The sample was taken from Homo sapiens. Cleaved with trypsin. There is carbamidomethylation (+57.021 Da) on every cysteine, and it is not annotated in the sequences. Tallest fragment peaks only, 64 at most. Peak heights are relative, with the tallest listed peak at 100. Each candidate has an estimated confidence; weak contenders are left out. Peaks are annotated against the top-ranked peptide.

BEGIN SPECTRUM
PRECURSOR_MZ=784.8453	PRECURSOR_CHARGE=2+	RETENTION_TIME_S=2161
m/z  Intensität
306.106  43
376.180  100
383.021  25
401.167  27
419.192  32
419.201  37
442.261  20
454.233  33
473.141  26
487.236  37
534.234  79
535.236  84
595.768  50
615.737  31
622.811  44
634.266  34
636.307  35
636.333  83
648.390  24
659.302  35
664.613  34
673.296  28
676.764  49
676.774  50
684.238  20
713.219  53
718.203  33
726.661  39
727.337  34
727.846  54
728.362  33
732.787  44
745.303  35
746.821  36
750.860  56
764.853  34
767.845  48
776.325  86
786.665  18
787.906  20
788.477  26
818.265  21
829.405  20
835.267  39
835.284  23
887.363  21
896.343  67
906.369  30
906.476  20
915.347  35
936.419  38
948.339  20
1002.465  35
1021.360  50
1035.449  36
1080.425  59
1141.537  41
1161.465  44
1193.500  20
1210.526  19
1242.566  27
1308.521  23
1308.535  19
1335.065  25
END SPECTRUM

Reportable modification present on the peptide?
Yes, modified as follows: phosphorylation on Y6.

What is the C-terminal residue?
It is lysine (K).

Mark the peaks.
376.180 = y3 +DNK, 636.333 = y5 +FL, 1035.449 = y8 +GY(+79.97)V, 727.337 = y11++ +RFD, 419.201 = b3 +DRF, 534.234 = b4 +D, 1080.425 = b8, 1193.500 = b9 +L, 1308.535 = b10 +D, 915.347 = b7-H2O, 776.325 = precursor-NH3++

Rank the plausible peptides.
DRFDGY(+79.97)VFLDNK (99%)